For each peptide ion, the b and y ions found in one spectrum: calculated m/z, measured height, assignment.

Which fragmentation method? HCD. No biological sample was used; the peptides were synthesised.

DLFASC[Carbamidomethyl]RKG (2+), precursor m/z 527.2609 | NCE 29
m/z=204.13 h=2 ion=y2+, m/z=229.12 h=41 ion=b2+, m/z=304.15 h=3 ion=y5++,
m/z=339.67 h=12 ion=y6++, m/z=360.24 h=3 ion=y3+, m/z=376.19 h=24 ion=b3+,
m/z=413.21 h=100 ion=y7++, m/z=447.22 h=5 ion=b4+, m/z=469.75 h=25 ion=y8++,
m/z=520.27 h=11 ion=y4+, m/z=607.30 h=50 ion=y5+, m/z=678.34 h=72 ion=y6+,
m/z=825.40 h=51 ion=y7+, m/z=850.39 h=2 ion=b7+

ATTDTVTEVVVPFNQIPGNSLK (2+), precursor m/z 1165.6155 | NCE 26
m/z=389.17 h=3 ion=b4+, m/z=490.21 h=2 ion=b5+, m/z=589.28 h=5 ion=b6+,
m/z=615.35 h=58 ion=y6+, m/z=690.33 h=3 ion=b7+, m/z=728.43 h=4 ion=y7+,
m/z=819.37 h=8 ion=b8+, m/z=918.44 h=16 ion=b9+, m/z=970.53 h=4 ion=y9+,
m/z=1017.51 h=17 ion=b10+, m/z=1116.58 h=6 ion=b11+, m/z=1117.60 h=3 ion=y10+,
m/z=1214.65 h=100 ion=y11+, m/z=1313.72 h=31 ion=y12+, m/z=1412.79 h=22 ion=y13+,
m/z=1511.86 h=11 ion=y14+, m/z=1640.90 h=4 ion=y15+, m/z=1715.89 h=1 ion=b16+,
m/z=1741.95 h=9 ion=y16+

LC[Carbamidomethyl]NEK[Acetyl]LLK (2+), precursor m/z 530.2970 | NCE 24
m/z=147.11 h=18 ion=y1+, m/z=260.20 h=10 ion=y2+, m/z=274.12 h=43 ion=b2+,
m/z=373.28 h=5 ion=y3+, m/z=388.16 h=2 ion=b3+, m/z=473.75 h=49 ion=y7++,
m/z=517.21 h=3 ion=b4+, m/z=543.39 h=8 ion=y4+, m/z=672.43 h=10 ion=y5+,
m/z=687.31 h=4 ion=b5+, m/z=786.47 h=100 ion=y6+, m/z=800.40 h=8 ion=b6+,
m/z=913.48 h=6 ion=b7+, m/z=946.50 h=38 ion=y7+

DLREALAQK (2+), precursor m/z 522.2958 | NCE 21
m/z=147.11 h=8 ion=y1+, m/z=275.17 h=4 ion=y2+, m/z=346.21 h=3 ion=y3+,
m/z=385.22 h=3 ion=b3+, m/z=449.24 h=3 ion=b8++, m/z=464.78 h=100 ion=y8++,
m/z=698.38 h=7 ion=b6+, m/z=769.42 h=12 ion=b7+, m/z=897.48 h=16 ion=b8+

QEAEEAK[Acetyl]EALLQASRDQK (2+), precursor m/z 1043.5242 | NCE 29
m/z=258.11 h=16 ion=b2+, m/z=275.17 h=50 ion=y2+, m/z=329.15 h=18 ion=b3+,
m/z=587.23 h=14 ion=b5+, m/z=633.33 h=49 ion=y5+, m/z=658.27 h=15 ion=b6+,
m/z=704.37 h=81 ion=y6+, m/z=814.93 h=11 ion=y14++, m/z=832.43 h=90 ion=y7+,
m/z=879.46 h=15 ion=y15++, m/z=914.97 h=44 ion=y16++, m/z=945.51 h=90 ion=y8+,
m/z=957.42 h=15 ion=b8+, m/z=970.47 h=37 ion=b17++, m/z=979.49 h=14 ion=y17++,
m/z=1028.45 h=13 ion=b9+, m/z=1058.60 h=50 ion=y9+, m/z=1129.63 h=100 ion=y10+,
m/z=1141.54 h=20 ion=b10+, m/z=1258.68 h=92 ion=y11+, m/z=1428.78 h=55 ion=y12+,
m/z=1499.82 h=42 ion=y13+, m/z=1811.88 h=17 ion=b16+

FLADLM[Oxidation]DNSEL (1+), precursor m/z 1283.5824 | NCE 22
m/z=707.34 h=28 ion=b6+, m/z=724.28 h=32 ion=y6+, m/z=822.37 h=37 ion=b7+,
m/z=837.37 h=19 ion=y7+, m/z=936.41 h=32 ion=b8+, m/z=952.39 h=19 ion=y8+,
m/z=1023.45 h=68 ion=b9+, m/z=1152.49 h=100 ion=b10+

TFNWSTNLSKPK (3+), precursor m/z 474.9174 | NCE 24
m/z=147.11 h=6 ion=y1+, m/z=244.17 h=19 ion=y2+, m/z=249.12 h=26 ion=b2+,
m/z=286.69 h=2 ion=y5++, m/z=343.71 h=2 ion=y6++, m/z=363.17 h=4 ion=b3+,
m/z=372.26 h=2 ion=y3+, m/z=394.24 h=5 ion=y7++, m/z=437.75 h=9 ion=y8++,
m/z=459.29 h=19 ion=y4+, m/z=530.79 h=27 ion=y9++, m/z=572.38 h=10 ion=y5+,
m/z=587.81 h=100 ion=y10++, m/z=661.35 h=16 ion=y11++, m/z=686.42 h=6 ion=y6+,
m/z=787.47 h=7 ion=y7+, m/z=851.37 h=2 ion=b7+, m/z=874.50 h=20 ion=y8+

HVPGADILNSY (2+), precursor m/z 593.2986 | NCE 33
m/z=182.08 h=61 ion=y1+, m/z=237.13 h=78 ion=b2+, m/z=269.11 h=61 ion=y2+,
m/z=289.14 h=2 ion=b6++, m/z=345.68 h=6 ion=b7++, m/z=383.16 h=9 ion=y3+,
m/z=391.21 h=2 ion=b4+, m/z=402.22 h=5 ion=b8++, m/z=462.25 h=5 ion=b5+,
m/z=496.24 h=2 ion=y4+, m/z=502.76 h=3 ion=b10++, m/z=577.27 h=58 ion=b6+,
m/z=690.36 h=100 ion=b7+, m/z=803.44 h=40 ion=b8+, m/z=917.48 h=18 ion=b9+,
m/z=949.46 h=5 ion=y9+, m/z=1004.52 h=10 ion=b10+

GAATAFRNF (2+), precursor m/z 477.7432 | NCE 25
m/z=129.07 h=35 ion=b2+, m/z=166.09 h=9 ion=y1+, m/z=200.10 h=38 ion=b3+,
m/z=280.13 h=4 ion=y2+, m/z=301.15 h=28 ion=b4+, m/z=372.19 h=16 ion=b5+,
m/z=378.20 h=15 ion=y6++, m/z=413.71 h=16 ion=y7++, m/z=436.23 h=16 ion=y3+,
m/z=583.30 h=100 ion=y4+, m/z=654.34 h=100 ion=y5+, m/z=675.36 h=9 ion=b7+,
m/z=755.38 h=73 ion=y6+, m/z=789.40 h=7 ion=b8+, m/z=826.42 h=34 ion=y7+

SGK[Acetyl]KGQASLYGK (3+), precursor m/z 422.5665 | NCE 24
m/z=145.06 h=23 ion=b2+, m/z=147.11 h=10 ion=y1+, m/z=204.13 h=29 ion=y2+,
m/z=240.64 h=5 ion=y4++, m/z=284.16 h=6 ion=y5++, m/z=314.67 h=15 ion=b6++,
m/z=315.17 h=18 ion=b3+, m/z=319.68 h=3 ion=y6++, m/z=350.19 h=17 ion=b7++,
m/z=367.20 h=60 ion=y3+, m/z=393.71 h=10 ion=b8++, m/z=443.26 h=2 ion=b4+,
m/z=450.25 h=2 ion=b9++, m/z=476.27 h=37 ion=y9++, m/z=480.28 h=34 ion=y4+,
m/z=500.28 h=3 ion=b5+, m/z=561.32 h=82 ion=y10++, m/z=567.31 h=68 ion=y5+,
m/z=589.83 h=100 ion=y11++, m/z=628.34 h=15 ion=b6+, m/z=638.35 h=42 ion=y6+,
m/z=699.38 h=8 ion=b7+, m/z=786.41 h=8 ion=b8+, m/z=823.43 h=14 ion=y8+,
m/z=899.49 h=7 ion=b9+, m/z=951.53 h=5 ion=y9+

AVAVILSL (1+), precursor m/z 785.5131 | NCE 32
m/z=171.11 h=18 ion=b2+, m/z=219.13 h=9 ion=y2+, m/z=242.15 h=68 ion=b3+,
m/z=341.22 h=100 ion=b4+, m/z=454.30 h=42 ion=b5+, m/z=567.39 h=7 ion=b6+,
m/z=654.42 h=5 ion=b7+

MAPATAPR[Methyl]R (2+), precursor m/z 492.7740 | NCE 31
m/z=175.12 h=7 ion=y1+, m/z=203.08 h=4 ion=b2+, m/z=307.69 h=1 ion=y5++,
m/z=391.74 h=100 ion=y7++, m/z=427.25 h=17 ion=y8++, m/z=442.29 h=6 ion=y3+,
m/z=513.33 h=2 ion=y4+, m/z=614.37 h=4 ion=y5+, m/z=685.41 h=1 ion=y6+,
m/z=782.46 h=9 ion=y7+

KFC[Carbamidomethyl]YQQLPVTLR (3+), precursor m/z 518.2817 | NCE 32
m/z=175.12 h=5 ion=y1+, m/z=276.17 h=2 ion=b2+, m/z=293.19 h=15 ion=y5++,
m/z=364.17 h=9 ion=b5++, m/z=389.25 h=8 ion=y3+, m/z=428.19 h=3 ion=b6++,
m/z=436.20 h=6 ion=b3+, m/z=488.32 h=7 ion=y4+, m/z=585.37 h=100 ion=y5+,
m/z=599.26 h=9 ion=b4+, m/z=698.46 h=5 ion=y6+, m/z=727.32 h=10 ion=b5+,
m/z=855.38 h=13 ion=b6+, m/z=968.47 h=2 ion=b7+